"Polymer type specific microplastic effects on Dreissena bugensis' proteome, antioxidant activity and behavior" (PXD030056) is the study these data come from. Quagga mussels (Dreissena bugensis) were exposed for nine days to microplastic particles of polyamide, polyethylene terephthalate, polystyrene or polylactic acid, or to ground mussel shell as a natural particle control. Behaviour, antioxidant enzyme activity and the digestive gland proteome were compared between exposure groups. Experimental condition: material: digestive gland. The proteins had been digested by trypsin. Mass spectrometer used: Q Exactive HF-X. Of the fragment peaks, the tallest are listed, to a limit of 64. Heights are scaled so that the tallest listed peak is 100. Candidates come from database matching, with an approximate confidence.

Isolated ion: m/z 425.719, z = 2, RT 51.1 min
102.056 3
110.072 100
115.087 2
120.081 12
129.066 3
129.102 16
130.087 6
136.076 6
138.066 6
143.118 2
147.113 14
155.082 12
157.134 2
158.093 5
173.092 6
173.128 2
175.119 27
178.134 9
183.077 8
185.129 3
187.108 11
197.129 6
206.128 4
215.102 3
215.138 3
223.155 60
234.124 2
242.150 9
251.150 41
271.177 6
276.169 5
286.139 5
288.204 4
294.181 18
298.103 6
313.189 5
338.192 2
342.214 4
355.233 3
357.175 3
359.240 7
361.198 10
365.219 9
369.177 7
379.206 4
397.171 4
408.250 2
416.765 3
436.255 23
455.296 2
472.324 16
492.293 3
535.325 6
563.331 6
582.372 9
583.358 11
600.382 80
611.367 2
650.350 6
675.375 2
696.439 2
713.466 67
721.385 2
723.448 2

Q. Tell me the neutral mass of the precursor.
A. 849.423 Da, found by subtracting 1.00728 from the m/z and multiplying the difference by 2.

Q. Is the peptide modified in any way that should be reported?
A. No modifications to list.

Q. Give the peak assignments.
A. {"y1 +K": 147.113, "y2 +F": 294.181, "y3 +A": 365.219, "y4 +A": 436.255, "y5 +V": 535.325, "y6 +D": 650.350, "y7 +A": 721.385, "y7(2+)": 361.198, "y1-H2O": 129.102, "y1-NH3": 130.087, "y2-H2O": 276.169, "b2-H2O": 183.077, "b3-H2O": 298.103, "b4-H2O": 397.171, "a1": 102.056, "a2": 173.092, "imm(F)": 120.081}

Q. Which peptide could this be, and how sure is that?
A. EADVAAFK [99%]

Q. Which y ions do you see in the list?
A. y1, y2, y3, y4, y5, y6 and y7.

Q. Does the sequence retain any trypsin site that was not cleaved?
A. Zero missed sites.

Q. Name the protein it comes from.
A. Acetyltransferase component of pyruvate dehydrogenase complex (DPMN_022734, A0A9D4SB08, Dreissena polymorpha), residues 149 to 156; number of other genes with the same peptide: 1.

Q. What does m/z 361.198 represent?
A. You are looking at y7(2+) at m/z 361.198, which corresponds to the last 7 residues (ADVAAFK), charge 2+.